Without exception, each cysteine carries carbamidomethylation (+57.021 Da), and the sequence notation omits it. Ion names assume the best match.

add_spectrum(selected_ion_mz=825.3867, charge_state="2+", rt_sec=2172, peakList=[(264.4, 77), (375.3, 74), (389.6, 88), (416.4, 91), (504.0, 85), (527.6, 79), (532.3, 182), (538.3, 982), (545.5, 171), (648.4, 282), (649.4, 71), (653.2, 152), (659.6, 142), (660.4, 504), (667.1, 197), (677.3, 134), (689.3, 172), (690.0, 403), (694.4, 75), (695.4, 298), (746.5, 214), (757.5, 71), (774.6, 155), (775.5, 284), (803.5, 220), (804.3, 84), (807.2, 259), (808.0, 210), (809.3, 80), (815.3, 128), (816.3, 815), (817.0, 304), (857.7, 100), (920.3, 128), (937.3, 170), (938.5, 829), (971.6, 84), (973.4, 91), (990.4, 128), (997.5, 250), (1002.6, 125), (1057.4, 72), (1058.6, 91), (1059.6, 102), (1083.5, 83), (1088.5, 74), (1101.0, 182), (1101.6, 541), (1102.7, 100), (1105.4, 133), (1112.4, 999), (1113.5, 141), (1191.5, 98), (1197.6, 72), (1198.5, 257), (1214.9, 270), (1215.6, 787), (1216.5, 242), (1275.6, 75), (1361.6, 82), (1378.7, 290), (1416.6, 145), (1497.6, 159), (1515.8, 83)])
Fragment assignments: 416.4 (y3 +K(+6.02)EK(+6.02)), 545.5 (y4 +E), 660.4 (y5 +D), 938.5 (y7 +YD), 1101.6 (y8 +Y), 1215.6 (y9 +N), 1378.7 (y10 +Y), 690.0 (y10++), 746.5 (y11++ +L), 990.4 (b8), 1105.4 (b9 +D), 1497.6 (b12 +EK(+6.02)E), 264.4 (y2-H2O), 757.5 (y6-H2O), 1197.6 (y9-H2O), 1198.5 (y9-NH3), 1361.6 (y10-NH3), 532.3 (b5-NH3), 694.4 (b6-H2O), 695.4 (b6-NH3), 973.4 (b8-NH3), 1088.5 (b9-NH3), 816.3 (precursor-H2O++), 1102.7 (y8 isotope)
Interpretation: TGLYNYYDDEK(+6.02)EK(+6.02)
Estimated confidence: 99%
Modifications: a heavy SILAC label on K11 and a heavy SILAC label on K13; Formula: C61[13C]12H104N16O27; Theoretical neutral mass: 1648.7659 Da; Error: -4.3 ppm; Organism: Mus musculus; Order taken from the database: T1-G2, Y7-D8, K11-E12

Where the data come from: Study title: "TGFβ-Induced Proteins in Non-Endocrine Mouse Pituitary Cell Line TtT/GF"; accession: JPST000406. Sample origin: Mus musculus. Recorded for this sample: strain: TtT/GF; material: cultured cells; silac mix: vehicle (light) and TGFβ (heavy); fraction: fraction 4. Proteins were subjected to digestion with trypsin. Source instrument: LTQ Orbitrap. Low-resolution MS/MS; allow 0.5 m/z on fragment masses.